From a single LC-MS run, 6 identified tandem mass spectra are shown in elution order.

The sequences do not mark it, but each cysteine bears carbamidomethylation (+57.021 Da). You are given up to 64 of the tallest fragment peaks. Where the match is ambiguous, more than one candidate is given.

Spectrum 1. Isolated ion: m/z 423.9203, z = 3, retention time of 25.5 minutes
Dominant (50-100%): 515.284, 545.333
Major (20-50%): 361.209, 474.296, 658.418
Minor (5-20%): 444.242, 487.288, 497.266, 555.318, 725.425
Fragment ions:
515.28,b5
545.33,y5
361.21,y3
658.42,y6
474.30,y4
725.43,b7
487.29,a5
444.24,b4
First choice: KLSDAPLAIVDK
ID confidence: almost certain, 99%
Mass error: +4.0 ppm; Explained intensity: 93%

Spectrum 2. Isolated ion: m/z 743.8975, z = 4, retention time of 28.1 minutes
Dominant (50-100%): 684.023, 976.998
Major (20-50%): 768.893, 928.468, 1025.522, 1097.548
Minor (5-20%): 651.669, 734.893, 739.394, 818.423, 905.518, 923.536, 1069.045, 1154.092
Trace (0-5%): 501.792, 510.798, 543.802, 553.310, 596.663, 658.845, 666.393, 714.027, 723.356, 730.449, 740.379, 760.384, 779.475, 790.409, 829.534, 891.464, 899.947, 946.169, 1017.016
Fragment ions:
977.00,y18^2
684.02,y19^3
1025.52,y19^2
1097.55,y21^2
768.89,y14^2
928.47,y17^2
818.42,y15^2
739.39,precursor-18^4
1154.09,y22^2
1069.05,y20^2
923.54,b9
651.67,y18^3
905.52,b9-18
1017.02,y19-17^2
658.85,y12^2
899.95,y16^2
501.79,b10-18^2
740.38,y13^2
510.80,b10^2
779.48,b7
666.39,b6
543.80,y10^2
553.31,b5
760.38,y14-17^2
First choice: HTVSKLIGSPPGYVGYTEGGQLTEAVRR
ID confidence: highly likely, 90%
Mass error: +3.1 ppm; Explained intensity: 96%

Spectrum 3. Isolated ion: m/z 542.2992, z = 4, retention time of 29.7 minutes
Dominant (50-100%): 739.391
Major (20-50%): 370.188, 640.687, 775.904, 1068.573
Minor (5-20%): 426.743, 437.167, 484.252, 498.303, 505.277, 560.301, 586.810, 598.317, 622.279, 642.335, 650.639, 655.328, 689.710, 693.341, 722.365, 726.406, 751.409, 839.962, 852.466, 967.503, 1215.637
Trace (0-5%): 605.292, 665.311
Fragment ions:
739.39,y6
640.69,y19^3
1068.57,b12-18
775.90,y15^2
689.71,y20^3
839.96,y16^2
967.50,y8
852.47,y7
505.28,y4
642.34,y5
426.74,y7^2
655.33,y12^2
560.30,y16^3
484.25,y8^2
722.37,y6-17
First choice: VFGALKGALDGGLDIPHSDKR
ID confidence: almost certain, 99%
Mass error: +3.9 ppm; Explained intensity: 72%

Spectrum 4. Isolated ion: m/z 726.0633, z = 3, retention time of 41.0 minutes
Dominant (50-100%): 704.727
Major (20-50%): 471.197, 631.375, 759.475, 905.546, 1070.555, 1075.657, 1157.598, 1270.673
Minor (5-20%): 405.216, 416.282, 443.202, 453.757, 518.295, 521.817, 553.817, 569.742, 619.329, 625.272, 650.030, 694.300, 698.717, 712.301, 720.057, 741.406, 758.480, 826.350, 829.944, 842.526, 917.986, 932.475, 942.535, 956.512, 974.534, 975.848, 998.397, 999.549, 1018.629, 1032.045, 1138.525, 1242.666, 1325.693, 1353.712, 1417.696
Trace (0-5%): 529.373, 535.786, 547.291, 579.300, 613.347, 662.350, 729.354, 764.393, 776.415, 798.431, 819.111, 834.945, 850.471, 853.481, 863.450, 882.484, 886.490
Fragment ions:
704.73,precursor-64^3
1070.56,b10
759.48,y6
631.38,y5
1270.67,b12
1157.60,b11
518.30,y4
1417.70,b13
720.06,precursor-18^3
917.99,y16^2
553.82,y9^2
1032.05,y18^2
1242.67,a12
1353.71,b13-64
974.53,y17^2
942.54,y17-64^2
453.76,y7^2
521.82,y9-64^2
405.22,y3
829.94,b15^2
850.47,y15-64^2
535.79,b10^2
886.49,b16^2
882.48,y15^2
764.39,b14-18^2
579.30,b11^2
First choice: LDLAGRDLTDSLM(ox)KILTER
ID confidence: almost certain, 99%
Mass error: +5.1 ppm; Explained intensity: 55%; Protein match: Actin-7 (ACT7, P53492)

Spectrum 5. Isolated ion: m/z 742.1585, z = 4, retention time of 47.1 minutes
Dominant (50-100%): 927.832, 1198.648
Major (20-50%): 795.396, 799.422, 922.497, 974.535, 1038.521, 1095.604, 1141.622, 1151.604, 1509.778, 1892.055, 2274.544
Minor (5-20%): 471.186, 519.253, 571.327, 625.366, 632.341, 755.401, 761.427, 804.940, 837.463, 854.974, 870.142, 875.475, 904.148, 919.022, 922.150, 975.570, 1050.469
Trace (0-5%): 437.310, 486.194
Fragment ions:
927.83,y26^3
1198.65,y22^2
1151.60,y10
799.42,y22^3
795.40,y7
1038.52,y9
1509.78,y14
755.40,y14^2
804.94,y15^2
632.34,y6
519.25,y5
904.15,y25^3
First choice: AIASNIDANFLKVVSSAIIDKYIGESAR
ID confidence: highly likely, 90%
Mass error: +4.3 ppm; Explained intensity: 56%

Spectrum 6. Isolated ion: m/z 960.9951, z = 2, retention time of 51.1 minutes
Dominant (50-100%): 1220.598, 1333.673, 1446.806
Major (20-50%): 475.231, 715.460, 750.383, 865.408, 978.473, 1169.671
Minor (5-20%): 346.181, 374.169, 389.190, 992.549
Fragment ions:
1220.60,y11
1333.67,y12
865.41,y8
750.38,y7
346.18,b3
First choice: TLMELLNQLDGFDNLGK
ID confidence: highly likely, 90%
Mass error: +4.9 ppm; Explained intensity: 52%

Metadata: This sample is of Arabidopsis thaliana origin. In vivo substrate trapping of the chloroplast chaperone CLPC1 in Arabidopsis thaliana. Rosette leaf extracts from plants expressing STREPII-tagged CLPC1 wild type or a Walker B trap mutant were affinity purified and analysed by gel-slice LC-MS/MS to find enriched interactors. Experimental condition: material: rosette leaf, StrepTactin affinity eluate. Proteolysis: trypsin. The mass spectrometer was Q Exactive.